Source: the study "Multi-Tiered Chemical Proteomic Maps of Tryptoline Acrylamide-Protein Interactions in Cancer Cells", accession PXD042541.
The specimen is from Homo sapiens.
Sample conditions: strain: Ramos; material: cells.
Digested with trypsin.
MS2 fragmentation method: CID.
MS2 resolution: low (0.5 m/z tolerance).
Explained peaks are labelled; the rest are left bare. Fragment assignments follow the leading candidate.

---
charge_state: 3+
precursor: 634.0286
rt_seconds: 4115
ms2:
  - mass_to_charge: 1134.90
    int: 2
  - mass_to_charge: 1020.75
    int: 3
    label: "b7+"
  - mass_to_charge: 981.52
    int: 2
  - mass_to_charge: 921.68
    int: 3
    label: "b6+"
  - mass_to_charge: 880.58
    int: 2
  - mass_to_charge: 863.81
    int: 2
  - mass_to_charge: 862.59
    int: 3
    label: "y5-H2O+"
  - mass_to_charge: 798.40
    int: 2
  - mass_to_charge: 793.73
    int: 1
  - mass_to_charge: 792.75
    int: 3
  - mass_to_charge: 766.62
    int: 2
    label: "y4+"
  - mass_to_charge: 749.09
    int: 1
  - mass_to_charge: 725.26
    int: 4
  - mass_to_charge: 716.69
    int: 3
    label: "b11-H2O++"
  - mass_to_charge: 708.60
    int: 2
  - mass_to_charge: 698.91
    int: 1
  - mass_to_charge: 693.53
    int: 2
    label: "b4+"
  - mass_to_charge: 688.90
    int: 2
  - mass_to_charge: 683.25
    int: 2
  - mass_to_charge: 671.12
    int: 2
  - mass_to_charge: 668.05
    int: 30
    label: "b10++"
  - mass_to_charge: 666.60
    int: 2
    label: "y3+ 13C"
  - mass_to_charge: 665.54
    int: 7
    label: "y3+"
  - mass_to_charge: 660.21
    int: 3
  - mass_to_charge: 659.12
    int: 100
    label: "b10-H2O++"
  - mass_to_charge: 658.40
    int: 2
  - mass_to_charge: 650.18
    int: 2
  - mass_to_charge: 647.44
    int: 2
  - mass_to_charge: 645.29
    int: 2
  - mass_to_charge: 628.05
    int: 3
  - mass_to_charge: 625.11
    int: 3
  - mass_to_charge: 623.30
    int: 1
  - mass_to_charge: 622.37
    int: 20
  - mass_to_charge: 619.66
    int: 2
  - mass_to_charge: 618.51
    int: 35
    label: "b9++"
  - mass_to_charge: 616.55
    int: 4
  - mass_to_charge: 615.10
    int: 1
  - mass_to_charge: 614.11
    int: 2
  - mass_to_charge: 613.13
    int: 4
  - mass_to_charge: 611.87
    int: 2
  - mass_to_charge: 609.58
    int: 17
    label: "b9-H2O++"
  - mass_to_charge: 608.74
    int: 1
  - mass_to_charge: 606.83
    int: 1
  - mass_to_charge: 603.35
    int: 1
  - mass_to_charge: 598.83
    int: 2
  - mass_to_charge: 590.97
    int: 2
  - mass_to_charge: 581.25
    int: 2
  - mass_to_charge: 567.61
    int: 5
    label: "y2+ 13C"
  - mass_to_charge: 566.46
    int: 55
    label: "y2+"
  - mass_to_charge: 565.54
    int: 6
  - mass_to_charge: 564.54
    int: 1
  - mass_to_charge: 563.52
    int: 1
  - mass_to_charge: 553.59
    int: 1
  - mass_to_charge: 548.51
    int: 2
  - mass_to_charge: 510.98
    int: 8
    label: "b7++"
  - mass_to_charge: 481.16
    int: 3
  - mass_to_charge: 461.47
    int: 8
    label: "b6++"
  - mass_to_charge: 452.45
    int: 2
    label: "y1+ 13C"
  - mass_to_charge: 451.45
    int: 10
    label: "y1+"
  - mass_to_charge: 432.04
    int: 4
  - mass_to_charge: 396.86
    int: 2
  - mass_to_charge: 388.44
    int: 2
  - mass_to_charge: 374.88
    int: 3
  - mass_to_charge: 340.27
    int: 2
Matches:
1) (tmtpro)-SIGMVEVNTVDK(tmtpro): 0.99
Formula: C70[13C]14H144N16[15N]4O26S | Theoretical neutral mass: 1899.0632 Da | Precursor error: +0.4 ppm | Matched intensity: 71% | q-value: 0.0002 | Protein's organism: Homo sapiens | Precursor neutral mass: 1899.064 Da | Stretches of unproven order: S1-M4, V5-E6